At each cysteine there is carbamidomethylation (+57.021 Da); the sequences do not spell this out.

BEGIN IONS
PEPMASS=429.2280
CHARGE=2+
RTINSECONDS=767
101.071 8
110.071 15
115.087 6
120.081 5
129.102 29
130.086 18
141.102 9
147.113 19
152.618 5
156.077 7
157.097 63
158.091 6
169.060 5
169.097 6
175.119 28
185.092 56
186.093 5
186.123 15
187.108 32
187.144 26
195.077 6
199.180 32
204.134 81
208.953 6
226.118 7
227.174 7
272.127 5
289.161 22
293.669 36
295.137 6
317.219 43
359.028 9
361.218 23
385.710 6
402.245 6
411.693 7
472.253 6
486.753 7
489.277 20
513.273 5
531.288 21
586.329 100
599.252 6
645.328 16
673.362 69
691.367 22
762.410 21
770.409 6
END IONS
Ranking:
1) SPSPQSVR: 99%
Mods: none
Elemental formula: C35H60N12O13
Mass error: +1.4 ppm
Intensity explained: 50%
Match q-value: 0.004
Protein: Serine/arginine repetitive matrix protein 1 (SRRM1, Q8IYB3)
Order not fixed by the main ion series: S6-V7
Fragment ions:
- Imm-Q, 101.07
- a2, 157.10
- y1-NH3, 158.09
- int. SV-H2O, 169.10
- y1, 175.12
- b2, 185.09
- b2 iso1, 186.09
- int. SV, 187.11
- int. PQ, 226.12
- b3, 272.13
- y5²⁺, 293.67
- y3, 361.22
- y7²⁺, 385.71
- y4-NH3, 472.25
- y4, 489.28
- y5, 586.33
- y6, 673.36
- y7, 770.41

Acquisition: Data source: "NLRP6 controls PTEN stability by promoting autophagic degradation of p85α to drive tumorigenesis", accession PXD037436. Sample: Homo sapiens. Conditions of this sample: treatment: Flag-p85α plasmid transfection; extract: anti-Flag immunoprecipitation, SDS-PAGE in-gel digest. Protein digestion was performed with trypsin. Acquisition: HCD on Q Exactive.